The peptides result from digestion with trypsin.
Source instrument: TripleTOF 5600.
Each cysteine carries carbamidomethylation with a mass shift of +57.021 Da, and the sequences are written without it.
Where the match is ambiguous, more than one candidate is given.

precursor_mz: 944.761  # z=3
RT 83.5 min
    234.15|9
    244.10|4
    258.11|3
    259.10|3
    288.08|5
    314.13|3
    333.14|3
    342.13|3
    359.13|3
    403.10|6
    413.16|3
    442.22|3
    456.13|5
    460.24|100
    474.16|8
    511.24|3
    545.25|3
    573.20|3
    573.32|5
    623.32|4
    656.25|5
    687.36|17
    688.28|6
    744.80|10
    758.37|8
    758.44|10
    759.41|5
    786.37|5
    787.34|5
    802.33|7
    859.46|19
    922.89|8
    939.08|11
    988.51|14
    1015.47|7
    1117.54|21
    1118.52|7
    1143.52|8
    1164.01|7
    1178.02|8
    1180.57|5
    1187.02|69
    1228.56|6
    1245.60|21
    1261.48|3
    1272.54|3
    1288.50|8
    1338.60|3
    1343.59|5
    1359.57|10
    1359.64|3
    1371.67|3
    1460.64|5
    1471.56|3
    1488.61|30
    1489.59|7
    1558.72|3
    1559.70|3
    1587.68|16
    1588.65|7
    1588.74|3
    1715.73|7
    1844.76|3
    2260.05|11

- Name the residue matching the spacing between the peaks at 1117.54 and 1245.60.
  The gap is 128.06, which matches glutamine (Q), residue mass 128.06.

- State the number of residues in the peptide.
  The peptide has 26 residues.

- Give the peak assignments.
  234.15 = y2, 460.24 = y4, 573.32 = y5, 687.36 = y6, 859.46 = y8, 988.51 = y9, 1117.54 = y10, 1245.60 = y11, 2260.05 = y20, 403.10 = b4, 573.20 = b6, 1359.57 = b13, 1488.61 = b14, 744.80 = b14²⁺, 1587.68 = b15, 1715.73 = b16, 1844.76 = b17, 922.89 = b17²⁺, 1187.02 = b22²⁺, 1343.59 = b25²⁺, 1228.56 = y11-NH3, 456.13 = b5-H2O, 1471.56 = b14-NH3, 1178.02 = b22-H2O²⁺, 939.08 = p-NH3³⁺, 258.11 = int(QE)

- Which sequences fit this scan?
  DDGDAVEVDRDTAEVQEETANIPESK
Reliability: high

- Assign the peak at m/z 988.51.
  That's y9 at m/z 988.51, in other words the last 9 residues (ETANIPESK), charge 1+.